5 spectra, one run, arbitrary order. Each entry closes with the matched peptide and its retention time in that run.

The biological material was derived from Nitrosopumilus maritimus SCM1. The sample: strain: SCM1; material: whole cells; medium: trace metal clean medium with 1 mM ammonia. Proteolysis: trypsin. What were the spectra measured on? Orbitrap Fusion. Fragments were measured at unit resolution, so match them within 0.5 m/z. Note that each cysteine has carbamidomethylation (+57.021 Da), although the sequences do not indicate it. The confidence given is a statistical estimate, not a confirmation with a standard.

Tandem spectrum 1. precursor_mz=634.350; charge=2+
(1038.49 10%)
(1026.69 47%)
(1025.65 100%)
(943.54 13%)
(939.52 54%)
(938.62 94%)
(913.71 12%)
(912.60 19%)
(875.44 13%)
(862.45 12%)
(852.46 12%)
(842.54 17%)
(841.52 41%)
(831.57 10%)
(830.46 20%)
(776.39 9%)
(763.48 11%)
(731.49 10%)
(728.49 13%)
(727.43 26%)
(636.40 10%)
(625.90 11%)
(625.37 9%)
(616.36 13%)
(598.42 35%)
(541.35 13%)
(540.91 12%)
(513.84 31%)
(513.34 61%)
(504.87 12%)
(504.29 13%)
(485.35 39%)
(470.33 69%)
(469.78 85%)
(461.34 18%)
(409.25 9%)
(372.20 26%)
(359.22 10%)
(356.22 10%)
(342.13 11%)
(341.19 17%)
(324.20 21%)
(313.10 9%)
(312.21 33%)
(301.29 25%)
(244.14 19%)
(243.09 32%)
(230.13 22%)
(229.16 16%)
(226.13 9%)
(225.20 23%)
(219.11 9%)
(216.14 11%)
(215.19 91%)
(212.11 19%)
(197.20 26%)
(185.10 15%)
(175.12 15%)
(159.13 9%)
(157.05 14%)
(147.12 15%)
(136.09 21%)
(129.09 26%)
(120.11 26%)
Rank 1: EISPNEIIAGPK
Certainty: high, 99%
Peak annotations:
(1038.49 10%) [?]
(1026.69 47%) [y10 isotope]
(1025.65 100%) [y10]
(943.54 13%) [?]
(939.52 54%) [y9 isotope]
(938.62 94%) [y9]
(913.71 12%) [?]
(912.60 19%) [?]
(875.44 13%) [?]
(862.45 12%) [?]
(852.46 12%) [?]
(842.54 17%) [y8 isotope]
(841.52 41%) [y8]
(831.57 10%) [?]
(830.46 20%) [?]
(776.39 9%) [?]
(763.48 11%) [?]
(731.49 10%) [?]
(728.49 13%) [y7 isotope]
(727.43 26%) [y7]
(636.40 10%) [?]
(625.90 11%) [?]
(625.37 9%) [prec-H2O++]
(616.36 13%) [?]
(598.42 35%) [y6]
(541.35 13%) [b5]
(540.91 12%) [?]
(513.84 31%) [?]
(513.34 61%) [y10++ or a5]
(504.87 12%) [?]
(504.29 13%) [?]
(485.35 39%) [y5]
(470.33 69%) [?]
(469.78 85%) [y9++]
(461.34 18%) [?]
(409.25 9%) [b4-H2O]
(372.20 26%) [y4]
(359.22 10%) [?]
(356.22 10%) [?]
(342.13 11%) [?]
(341.19 17%) [?]
(324.20 21%) [?]
(313.10 9%) [?]
(312.21 33%) [b3-H2O]
(301.29 25%) [y3]
(244.14 19%) [?]
(243.09 32%) [b2]
(230.13 22%) [?]
(229.16 16%) [?]
(226.13 9%) [?]
(225.20 23%) [b2-H2O]
(219.11 9%) [?]
(216.14 11%) [?]
(215.19 91%) [a2]
(212.11 19%) [?]
(197.20 26%) [?]
(185.10 15%) [?]
(175.12 15%) [?]
(159.13 9%) [?]
(157.05 14%) [?]
(147.12 15%) [y1]
(136.09 21%) [?]
(129.09 26%) [y1-H2O]
(120.11 26%) [?]
Eluted at 23.8 min

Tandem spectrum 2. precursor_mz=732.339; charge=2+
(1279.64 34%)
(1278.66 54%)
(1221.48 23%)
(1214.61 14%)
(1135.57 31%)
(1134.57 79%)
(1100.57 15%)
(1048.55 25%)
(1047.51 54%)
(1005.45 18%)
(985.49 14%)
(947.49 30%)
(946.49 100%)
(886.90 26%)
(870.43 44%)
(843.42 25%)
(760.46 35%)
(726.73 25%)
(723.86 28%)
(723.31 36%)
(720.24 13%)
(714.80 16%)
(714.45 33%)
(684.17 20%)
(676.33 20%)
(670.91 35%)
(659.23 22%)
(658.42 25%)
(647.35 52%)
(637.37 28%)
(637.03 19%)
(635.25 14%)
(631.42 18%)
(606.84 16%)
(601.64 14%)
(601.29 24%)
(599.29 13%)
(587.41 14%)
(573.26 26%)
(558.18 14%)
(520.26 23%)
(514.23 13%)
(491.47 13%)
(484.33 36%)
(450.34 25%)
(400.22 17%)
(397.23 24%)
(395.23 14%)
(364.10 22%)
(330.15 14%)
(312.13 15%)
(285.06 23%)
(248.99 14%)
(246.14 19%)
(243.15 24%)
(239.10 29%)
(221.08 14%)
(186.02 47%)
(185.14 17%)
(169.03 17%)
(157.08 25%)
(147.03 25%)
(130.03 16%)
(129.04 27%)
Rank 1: ANGSSTGEIYSSYK
Certainty: high, 99%
Peak annotations:
(1279.64 34%) [y12 isotope]
(1278.66 54%) [y12]
(1221.48 23%) [y11]
(1214.61 14%) [?]
(1135.57 31%) [y10 isotope]
(1134.57 79%) [y10]
(1100.57 15%) [?]
(1048.55 25%) [y9 isotope]
(1047.51 54%) [y9]
(1005.45 18%) [?]
(985.49 14%) [?]
(947.49 30%) [y8 isotope]
(946.49 100%) [y8]
(886.90 26%) [?]
(870.43 44%) [?]
(843.42 25%) [?]
(760.46 35%) [y6]
(726.73 25%) [?]
(723.86 28%) [?]
(723.31 36%) [prec-H2O++]
(720.24 13%) [?]
(714.80 16%) [?]
(714.45 33%) [?]
(684.17 20%) [?]
(676.33 20%) [a8]
(670.91 35%) [?]
(659.23 22%) [?]
(658.42 25%) [?]
(647.35 52%) [y5]
(637.37 28%) [?]
(637.03 19%) [?]
(635.25 14%) [?]
(631.42 18%) [?]
(606.84 16%) [?]
(601.64 14%) [?]
(601.29 24%) [?]
(599.29 13%) [?]
(587.41 14%) [?]
(573.26 26%) [?]
(558.18 14%) [b7-NH3]
(520.26 23%) [?]
(514.23 13%) [?]
(491.47 13%) [?]
(484.33 36%) [y4]
(450.34 25%) [?]
(400.22 17%) [b5-NH3]
(397.23 24%) [y3]
(395.23 14%) [?]
(364.10 22%) [?]
(330.15 14%) [b4]
(312.13 15%) [b4-H2O]
(285.06 23%) [?]
(248.99 14%) [?]
(246.14 19%) [?]
(243.15 24%) [b3]
(239.10 29%) [?]
(221.08 14%) [?]
(186.02 47%) [b2]
(185.14 17%) [?]
(169.03 17%) [b2-NH3]
(157.08 25%) [?]
(147.03 25%) [y1]
(130.03 16%) [?]
(129.04 27%) [y1-H2O]
Eluted at 11.4 min

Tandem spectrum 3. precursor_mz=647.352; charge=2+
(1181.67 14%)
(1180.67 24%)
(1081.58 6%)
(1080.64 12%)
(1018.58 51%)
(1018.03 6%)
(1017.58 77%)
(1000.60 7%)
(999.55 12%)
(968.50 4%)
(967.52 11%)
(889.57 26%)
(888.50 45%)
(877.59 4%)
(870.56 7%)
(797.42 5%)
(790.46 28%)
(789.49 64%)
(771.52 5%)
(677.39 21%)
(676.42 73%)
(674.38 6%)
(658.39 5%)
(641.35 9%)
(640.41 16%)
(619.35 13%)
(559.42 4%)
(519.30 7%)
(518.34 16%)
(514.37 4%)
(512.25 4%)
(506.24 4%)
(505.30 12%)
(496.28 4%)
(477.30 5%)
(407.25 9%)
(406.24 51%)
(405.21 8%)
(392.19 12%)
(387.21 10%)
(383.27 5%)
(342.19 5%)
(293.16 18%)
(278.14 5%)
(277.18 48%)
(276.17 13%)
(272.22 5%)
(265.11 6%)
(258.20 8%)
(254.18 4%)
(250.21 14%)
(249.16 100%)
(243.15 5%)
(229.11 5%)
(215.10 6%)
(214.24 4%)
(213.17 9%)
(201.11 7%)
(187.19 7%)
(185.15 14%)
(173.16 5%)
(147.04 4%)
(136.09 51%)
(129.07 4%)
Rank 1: IYEVLGTLEEK
Certainty: high, 99%
Peak annotations:
(1181.67 14%) [y10 isotope]
(1180.67 24%) [y10]
(1081.58 6%) [?]
(1080.64 12%) [?]
(1018.58 51%) [?]
(1018.03 6%) [?]
(1017.58 77%) [y9]
(1000.60 7%) [?]
(999.55 12%) [y9-H2O]
(968.50 4%) [?]
(967.52 11%) [?]
(889.57 26%) [b8]
(888.50 45%) [y8]
(877.59 4%) [?]
(870.56 7%) [y8-H2O]
(797.42 5%) [?]
(790.46 28%) [y7 isotope]
(789.49 64%) [y7]
(771.52 5%) [y7-H2O]
(677.39 21%) [y6 isotope]
(676.42 73%) [y6]
(674.38 6%) [?]
(658.39 5%) [y6-H2O]
(641.35 9%) [?]
(640.41 16%) [?]
(619.35 13%) [y5]
(559.42 4%) [?]
(519.30 7%) [y4 isotope]
(518.34 16%) [y4]
(514.37 4%) [?]
(512.25 4%) [?]
(506.24 4%) [b4 isotope]
(505.30 12%) [b4]
(496.28 4%) [?]
(477.30 5%) [a4]
(407.25 9%) [b3 isotope]
(406.24 51%) [b3]
(405.21 8%) [y3]
(392.19 12%) [?]
(387.21 10%) [y3-H2O]
(383.27 5%) [?]
(342.19 5%) [?]
(293.16 18%) [?]
(278.14 5%) [?]
(277.18 48%) [b2]
(276.17 13%) [y2]
(272.22 5%) [?]
(265.11 6%) [?]
(258.20 8%) [y2-H2O]
(254.18 4%) [?]
(250.21 14%) [?]
(249.16 100%) [a2]
(243.15 5%) [?]
(229.11 5%) [?]
(215.10 6%) [?]
(214.24 4%) [?]
(213.17 9%) [?]
(201.11 7%) [?]
(187.19 7%) [?]
(185.15 14%) [?]
(173.16 5%) [?]
(147.04 4%) [y1]
(136.09 51%) [imm Y]
(129.07 4%) [y1-H2O]
Eluted at 30.7 min

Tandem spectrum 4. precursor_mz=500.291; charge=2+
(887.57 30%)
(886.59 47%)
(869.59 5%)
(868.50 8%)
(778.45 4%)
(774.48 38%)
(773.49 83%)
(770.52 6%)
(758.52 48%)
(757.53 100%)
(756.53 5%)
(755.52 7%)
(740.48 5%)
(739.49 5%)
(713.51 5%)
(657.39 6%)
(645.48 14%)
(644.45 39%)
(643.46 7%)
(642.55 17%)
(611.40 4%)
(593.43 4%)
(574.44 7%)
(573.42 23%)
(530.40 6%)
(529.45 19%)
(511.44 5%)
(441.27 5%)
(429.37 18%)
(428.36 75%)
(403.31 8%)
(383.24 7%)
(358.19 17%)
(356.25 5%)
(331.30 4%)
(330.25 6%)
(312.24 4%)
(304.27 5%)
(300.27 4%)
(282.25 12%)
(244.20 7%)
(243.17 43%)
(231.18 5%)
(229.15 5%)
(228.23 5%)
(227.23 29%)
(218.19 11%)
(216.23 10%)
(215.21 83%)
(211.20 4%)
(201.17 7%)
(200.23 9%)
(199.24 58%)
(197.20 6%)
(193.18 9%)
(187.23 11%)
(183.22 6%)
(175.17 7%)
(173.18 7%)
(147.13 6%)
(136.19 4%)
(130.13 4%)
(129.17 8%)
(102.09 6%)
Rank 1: LEDLTPLAK
Certainty: high, 99%
Peak annotations:
(887.57 30%) [y8 isotope]
(886.59 47%) [y8]
(869.59 5%) [?]
(868.50 8%) [y8-H2O]
(778.45 4%) [?]
(774.48 38%) [?]
(773.49 83%) [?]
(770.52 6%) [?]
(758.52 48%) [y7 isotope]
(757.53 100%) [y7]
(756.53 5%) [?]
(755.52 7%) [?]
(740.48 5%) [?]
(739.49 5%) [y7-H2O]
(713.51 5%) [?]
(657.39 6%) [?]
(645.48 14%) [?]
(644.45 39%) [?]
(643.46 7%) [y6 isotope]
(642.55 17%) [y6]
(611.40 4%) [?]
(593.43 4%) [?]
(574.44 7%) [?]
(573.42 23%) [?]
(530.40 6%) [y5 isotope]
(529.45 19%) [y5]
(511.44 5%) [y5-H2O]
(441.27 5%) [?]
(429.37 18%) [y4 isotope]
(428.36 75%) [y4]
(403.31 8%) [?]
(383.24 7%) [?]
(358.19 17%) [b3]
(356.25 5%) [?]
(331.30 4%) [y3]
(330.25 6%) [a3]
(312.24 4%) [?]
(304.27 5%) [?]
(300.27 4%) [?]
(282.25 12%) [?]
(244.20 7%) [?]
(243.17 43%) [b2]
(231.18 5%) [?]
(229.15 5%) [?]
(228.23 5%) [?]
(227.23 29%) [?]
(218.19 11%) [y2]
(216.23 10%) [?]
(215.21 83%) [a2]
(211.20 4%) [?]
(201.17 7%) [?]
(200.23 9%) [?]
(199.24 58%) [?]
(197.20 6%) [?]
(193.18 9%) [?]
(187.23 11%) [?]
(183.22 6%) [?]
(175.17 7%) [?]
(173.18 7%) [?]
(147.13 6%) [y1]
(136.19 4%) [?]
(130.13 4%) [?]
(129.17 8%) [y1-H2O]
(102.09 6%) [?]
Eluted at 19.8 min

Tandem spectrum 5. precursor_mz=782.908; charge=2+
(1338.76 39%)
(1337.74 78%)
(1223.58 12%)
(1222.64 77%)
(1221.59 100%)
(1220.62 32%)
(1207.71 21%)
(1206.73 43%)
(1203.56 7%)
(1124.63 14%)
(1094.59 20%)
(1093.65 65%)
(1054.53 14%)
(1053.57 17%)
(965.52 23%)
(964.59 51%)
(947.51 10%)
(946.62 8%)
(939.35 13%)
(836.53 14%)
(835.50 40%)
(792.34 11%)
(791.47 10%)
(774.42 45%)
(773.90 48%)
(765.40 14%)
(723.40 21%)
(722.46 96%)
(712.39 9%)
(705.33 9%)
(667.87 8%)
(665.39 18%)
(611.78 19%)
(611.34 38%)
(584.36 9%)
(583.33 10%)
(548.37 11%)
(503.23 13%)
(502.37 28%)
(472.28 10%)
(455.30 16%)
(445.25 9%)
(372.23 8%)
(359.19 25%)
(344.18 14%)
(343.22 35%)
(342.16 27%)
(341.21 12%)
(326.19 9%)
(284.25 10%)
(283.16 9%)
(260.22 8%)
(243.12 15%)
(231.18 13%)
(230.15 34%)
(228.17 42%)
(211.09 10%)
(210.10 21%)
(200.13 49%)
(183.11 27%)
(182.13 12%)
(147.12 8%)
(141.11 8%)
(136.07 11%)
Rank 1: QVMLEEIGYGGQLK
Certainty: high, 99%
Peak annotations:
(1338.76 39%) [y12 isotope]
(1337.74 78%) [y12]
(1223.58 12%) [?]
(1222.64 77%) [?]
(1221.59 100%) [?]
(1220.62 32%) [?]
(1207.71 21%) [y11 isotope]
(1206.73 43%) [y11]
(1203.56 7%) [?]
(1124.63 14%) [?]
(1094.59 20%) [y10 isotope]
(1093.65 65%) [y10]
(1054.53 14%) [?]
(1053.57 17%) [?]
(965.52 23%) [y9 isotope]
(964.59 51%) [y9]
(947.51 10%) [y9-NH3]
(946.62 8%) [?]
(939.35 13%) [?]
(836.53 14%) [y8 isotope]
(835.50 40%) [y8]
(792.34 11%) [?]
(791.47 10%) [?]
(774.42 45%) [?]
(773.90 48%) [prec-H2O++]
(765.40 14%) [?]
(723.40 21%) [y7 isotope]
(722.46 96%) [y7]
(712.39 9%) [b6-H2O]
(705.33 9%) [?]
(667.87 8%) [?]
(665.39 18%) [y6]
(611.78 19%) [?]
(611.34 38%) [?]
(584.36 9%) [?]
(583.33 10%) [b5-H2O]
(548.37 11%) [?]
(503.23 13%) [y5 isotope]
(502.37 28%) [y5]
(472.28 10%) [b4]
(455.30 16%) [b4-NH3]
(445.25 9%) [y4]
(372.23 8%) [?]
(359.19 25%) [b3]
(344.18 14%) [?]
(343.22 35%) [?]
(342.16 27%) [b3-NH3]
(341.21 12%) [b3-H2O]
(326.19 9%) [?]
(284.25 10%) [?]
(283.16 9%) [?]
(260.22 8%) [y2]
(243.12 15%) [?]
(231.18 13%) [?]
(230.15 34%) [?]
(228.17 42%) [b2]
(211.09 10%) [?]
(210.10 21%) [b2-H2O]
(200.13 49%) [a2]
(183.11 27%) [?]
(182.13 12%) [?]
(147.12 8%) [y1]
(141.11 8%) [?]
(136.07 11%) [imm Y]
Eluted at 31.6 min